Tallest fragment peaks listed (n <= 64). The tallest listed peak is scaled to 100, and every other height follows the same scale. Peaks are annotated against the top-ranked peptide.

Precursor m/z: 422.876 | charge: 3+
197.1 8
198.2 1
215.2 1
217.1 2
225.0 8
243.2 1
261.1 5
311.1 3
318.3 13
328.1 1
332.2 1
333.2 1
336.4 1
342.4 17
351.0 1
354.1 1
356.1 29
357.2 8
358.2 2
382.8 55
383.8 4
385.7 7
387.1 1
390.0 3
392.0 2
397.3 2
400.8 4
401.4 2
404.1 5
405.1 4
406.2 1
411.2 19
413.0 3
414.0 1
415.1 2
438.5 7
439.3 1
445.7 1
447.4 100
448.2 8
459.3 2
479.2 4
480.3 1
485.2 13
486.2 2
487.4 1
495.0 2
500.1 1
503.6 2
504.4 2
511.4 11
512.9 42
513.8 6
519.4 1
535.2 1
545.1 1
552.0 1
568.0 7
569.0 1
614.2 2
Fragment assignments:
479.2,y4
318.3,y5^2
382.8,y6^2
447.4,y7^2
512.9,y8^2
342.4,y8^3
225.0,b2-H2O
356.1,b3-H2O
485.2,b4-H2O
357.2,b3-H2O 13C
480.3,y4 13C
486.2,b4-H2O 13C
Candidate: EIMEERFGQK
Certainty: secure
Next best: none found
Mods: none; Formula: C54H87N15O18S; Theoretical neutral mass: 1265.6074 Da; Cleavages seen: 5 of 9; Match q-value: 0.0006; Protein match: Methylcytosine dioxygenase TET2 (TET2, Q6N021); Protein positions: 1162-1171; Precursor neutral mass: 1265.606 Da; Residues the ladder does not order: E1-I2, F7-K10

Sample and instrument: Protein cleavage by trypsin. The instrument in this experiment was LTQ Orbitrap Elite; ions were fragmented by CID. Fragment m/z values are accurate only to about 0.5.